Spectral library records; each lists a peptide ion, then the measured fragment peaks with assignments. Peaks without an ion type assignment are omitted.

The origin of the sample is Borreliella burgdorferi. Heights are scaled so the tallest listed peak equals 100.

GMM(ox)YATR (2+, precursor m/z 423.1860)
74.060	14	imm T
104.053	10	imm M
112.087	5	imm R-NH3
136.076	12	imm Y
158.092	7	y1-NH3
161.074	60	a2
175.119	44	y1
189.069	27	b2
259.141	13	y2-NH3
272.107	6	b3-CH4SO
276.168	10	y2
320.642	4	y5-NH3 2+
336.105	5	b3
347.204	42	y3
391.188	17	precursor-CH4SO 2+
493.242	4	y4-NH3
510.268	89	y4
593.305	100	y5-CH4SO
657.305	41	y5
Conf.: high, 99%